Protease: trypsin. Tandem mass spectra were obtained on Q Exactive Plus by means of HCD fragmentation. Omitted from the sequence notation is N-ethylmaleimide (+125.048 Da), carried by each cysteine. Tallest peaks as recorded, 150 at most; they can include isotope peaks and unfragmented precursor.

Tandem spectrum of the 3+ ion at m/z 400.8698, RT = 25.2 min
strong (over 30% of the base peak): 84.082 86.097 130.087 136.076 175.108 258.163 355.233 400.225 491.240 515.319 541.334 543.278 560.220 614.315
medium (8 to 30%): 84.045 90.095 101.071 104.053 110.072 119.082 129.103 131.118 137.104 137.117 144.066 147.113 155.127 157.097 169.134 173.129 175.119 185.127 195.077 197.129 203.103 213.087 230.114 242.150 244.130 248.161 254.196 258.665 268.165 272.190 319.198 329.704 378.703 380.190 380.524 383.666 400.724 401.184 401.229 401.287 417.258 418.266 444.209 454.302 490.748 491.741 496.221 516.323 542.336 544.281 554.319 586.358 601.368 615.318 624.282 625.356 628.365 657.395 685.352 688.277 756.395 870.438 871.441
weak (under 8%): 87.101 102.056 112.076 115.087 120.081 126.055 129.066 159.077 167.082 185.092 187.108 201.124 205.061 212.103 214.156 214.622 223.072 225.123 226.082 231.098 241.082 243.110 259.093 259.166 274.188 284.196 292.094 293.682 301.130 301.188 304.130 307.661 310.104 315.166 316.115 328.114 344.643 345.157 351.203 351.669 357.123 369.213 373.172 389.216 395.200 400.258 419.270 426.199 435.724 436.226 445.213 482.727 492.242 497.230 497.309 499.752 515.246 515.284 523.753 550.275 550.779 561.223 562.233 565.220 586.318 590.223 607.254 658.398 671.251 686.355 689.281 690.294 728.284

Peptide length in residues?
It has 10 residues.

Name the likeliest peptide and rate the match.
* TTQNMAHYVK(+8.01) (prob. 0.99)

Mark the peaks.
84.045 [imm. Q-NH3], 101.071 [imm. Q], 104.053 [imm. M], 110.072 [imm. H], 136.076 [imm. Y], 137.117 [y1-H2O], 155.127 [y1], 175.108 [a2], 185.092 [b2-H2O], 203.103 [b2], 254.196 [y2], 378.703 [y6++], 383.666 [b7-H2O++], 417.258 [y3], 435.724 [y7++], 436.226 [y7++ isotope], 491.240 [y8-NH3++], 491.741 [y8-NH3++ isotope], 492.242 [y8-NH3++ 2nd isotope], 499.752 [y8++], 550.275 [y9++], 550.779 [y9++ isotope], 554.319 [y4], 625.356 [y5], 756.395 [y6], 870.438 [y7], 871.441 [y7 isotope]

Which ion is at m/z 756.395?
Peak at m/z 756.395, assigned y6: the last 6 residues (MAHYVK), charge 1+.

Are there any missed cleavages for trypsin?
None present.

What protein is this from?
GM12308p (CG32549-RA, D0IQG9), residues 345 to 354 (not unique: other genes encoding it, 1).